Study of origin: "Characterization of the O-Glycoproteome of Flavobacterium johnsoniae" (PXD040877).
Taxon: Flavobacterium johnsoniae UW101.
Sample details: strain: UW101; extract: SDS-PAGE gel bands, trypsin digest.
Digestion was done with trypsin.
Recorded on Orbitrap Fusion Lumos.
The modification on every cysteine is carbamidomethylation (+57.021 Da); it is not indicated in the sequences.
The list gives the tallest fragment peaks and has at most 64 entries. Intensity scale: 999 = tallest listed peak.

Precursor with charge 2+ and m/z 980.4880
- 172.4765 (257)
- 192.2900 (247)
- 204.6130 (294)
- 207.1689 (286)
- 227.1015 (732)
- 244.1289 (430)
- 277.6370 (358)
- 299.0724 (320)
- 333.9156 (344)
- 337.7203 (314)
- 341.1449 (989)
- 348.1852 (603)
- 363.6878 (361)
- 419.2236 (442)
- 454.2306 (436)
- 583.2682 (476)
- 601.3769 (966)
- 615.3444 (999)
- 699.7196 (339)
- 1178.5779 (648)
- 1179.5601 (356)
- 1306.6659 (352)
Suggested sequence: PENLEAKGFGSSQPVASNK - very strong
Modifications: none; Molecular formula: C84H134N24O30; Monoisotopic mass: 1958.9698 Da; Error: -4.2 ppm; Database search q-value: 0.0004; Neutral mass: 1958.961 Da; Residues the ladder does not order: P1-E2, G8-Q13, P14-V15, S17-K19
Assigned peaks: 348.1852 (y3); 419.2236 (y4); 615.3444 (y6); 1178.5779 (y12); 1306.6659 (y13); 227.1015 (b2); 341.1449 (b3); 454.2306 (b4); 583.2682 (b5); 244.1289 (y2-NH3)